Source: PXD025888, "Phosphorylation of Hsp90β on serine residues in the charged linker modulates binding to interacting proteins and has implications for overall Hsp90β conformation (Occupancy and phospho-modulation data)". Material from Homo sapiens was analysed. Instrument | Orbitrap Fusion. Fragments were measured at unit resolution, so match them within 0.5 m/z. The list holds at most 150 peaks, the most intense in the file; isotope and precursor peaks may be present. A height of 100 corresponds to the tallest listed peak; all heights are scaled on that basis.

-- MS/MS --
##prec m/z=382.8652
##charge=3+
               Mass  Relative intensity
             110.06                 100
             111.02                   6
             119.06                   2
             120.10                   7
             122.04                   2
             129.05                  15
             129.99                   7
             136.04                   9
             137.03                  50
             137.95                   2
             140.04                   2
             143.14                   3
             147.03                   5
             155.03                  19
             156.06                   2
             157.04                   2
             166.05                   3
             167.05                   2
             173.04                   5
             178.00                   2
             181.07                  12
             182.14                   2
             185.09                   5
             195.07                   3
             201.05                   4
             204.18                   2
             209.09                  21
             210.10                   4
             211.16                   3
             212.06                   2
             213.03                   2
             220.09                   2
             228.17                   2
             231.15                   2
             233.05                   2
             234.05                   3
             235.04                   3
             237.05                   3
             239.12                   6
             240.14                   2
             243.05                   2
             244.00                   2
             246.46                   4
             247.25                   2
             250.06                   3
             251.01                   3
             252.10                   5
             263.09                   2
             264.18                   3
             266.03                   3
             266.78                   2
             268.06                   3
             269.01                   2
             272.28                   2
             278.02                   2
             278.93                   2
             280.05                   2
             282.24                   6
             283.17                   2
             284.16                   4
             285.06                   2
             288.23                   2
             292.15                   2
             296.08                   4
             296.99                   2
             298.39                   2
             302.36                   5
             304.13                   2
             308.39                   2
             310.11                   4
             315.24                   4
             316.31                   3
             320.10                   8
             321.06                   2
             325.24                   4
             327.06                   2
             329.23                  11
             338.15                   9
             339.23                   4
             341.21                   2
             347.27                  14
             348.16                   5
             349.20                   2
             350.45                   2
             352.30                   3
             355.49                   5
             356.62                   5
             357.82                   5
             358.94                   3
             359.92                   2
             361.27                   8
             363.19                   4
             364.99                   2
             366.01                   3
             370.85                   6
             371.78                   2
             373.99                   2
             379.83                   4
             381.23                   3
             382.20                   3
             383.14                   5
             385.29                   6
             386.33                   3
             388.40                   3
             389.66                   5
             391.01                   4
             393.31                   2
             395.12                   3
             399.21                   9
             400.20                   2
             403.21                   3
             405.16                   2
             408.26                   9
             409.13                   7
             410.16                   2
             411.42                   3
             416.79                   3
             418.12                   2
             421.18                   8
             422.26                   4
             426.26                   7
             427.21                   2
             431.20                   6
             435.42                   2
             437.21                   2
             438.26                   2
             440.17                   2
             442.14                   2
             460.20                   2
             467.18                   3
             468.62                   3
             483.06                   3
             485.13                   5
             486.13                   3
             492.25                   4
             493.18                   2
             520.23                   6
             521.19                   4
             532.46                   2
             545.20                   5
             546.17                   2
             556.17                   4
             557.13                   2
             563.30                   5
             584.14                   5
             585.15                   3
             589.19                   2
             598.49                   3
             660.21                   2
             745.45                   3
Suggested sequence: HAEM[Oxidation]VHTGLK[Label:13C(6)15N(2)] - 99%
Modified residues: oxidation on M4 and a heavy SILAC label on K10; Elemental formula: C42[13C]6H79N13[15N]2O15S; Precursor mass error: -0.4 ppm; Share of listed intensity explained: 35%; Protein match: Adenylyl cyclase-associated protein 1 (CAP1, Q01518); Position in protein: 72-81; Organism: Homo sapiens; Measured neutral mass: 1145.574 Da
Peak annotations:
155.03 y_1 +K[Label:13C(6)15N(2)]
325.24 y_3 +GL
426.26 y_4 +T
563.30 y_5 +H
209.09 b_2 +HA
338.15 b_3 +E
485.13 b_4 +M[Oxidation]
361.27 b_6 2+ +VH
137.03 y_1-H2O
408.26 y_4-H2O
181.07 a_2
110.06 immonium H
427.21 y_4 iso1